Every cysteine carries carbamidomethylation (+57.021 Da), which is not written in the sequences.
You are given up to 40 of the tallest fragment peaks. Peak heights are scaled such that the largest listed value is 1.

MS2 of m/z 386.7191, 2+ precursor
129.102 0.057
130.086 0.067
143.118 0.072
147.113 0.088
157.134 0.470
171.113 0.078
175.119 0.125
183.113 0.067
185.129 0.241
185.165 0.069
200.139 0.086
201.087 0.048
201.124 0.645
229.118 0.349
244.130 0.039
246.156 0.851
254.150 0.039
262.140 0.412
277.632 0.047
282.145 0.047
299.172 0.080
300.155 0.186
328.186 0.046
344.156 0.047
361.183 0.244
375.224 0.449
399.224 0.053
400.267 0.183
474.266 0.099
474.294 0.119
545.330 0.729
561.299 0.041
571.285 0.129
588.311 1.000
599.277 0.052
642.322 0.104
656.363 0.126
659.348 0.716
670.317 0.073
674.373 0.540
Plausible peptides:
1. LANIDAR: confident
Modifications: none; Calculated monoisotopic mass: 771.4239 Da; Mass error: -0.3 ppm; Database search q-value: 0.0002; Neutral mass: 771.424 Da; Order taken from the database: none
Peaks accounted for:
ion	m/z
a2	157.134
y1	175.119
b2	185.129
internal ID-CO	201.124
internal ID	229.118
y2	246.156
b3-NH3	282.145
b3	299.172
internal IDA	300.155
y3-NH3	344.156
y3	361.183
y4	474.266
y5-NH3	571.285
y5	588.311
y6-NH3	642.322
y6	659.348

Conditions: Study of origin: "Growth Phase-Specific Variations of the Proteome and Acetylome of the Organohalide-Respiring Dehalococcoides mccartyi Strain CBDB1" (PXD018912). Taxonomy: Dehalococcoides mccartyi CBDB1. The sample: strain: CBDB1; material: cells; medium: carbonate-buffered synthetic medium with acetate, hydrogen and 1,2,3-trichlorobenzene. Digestion was done with trypsin.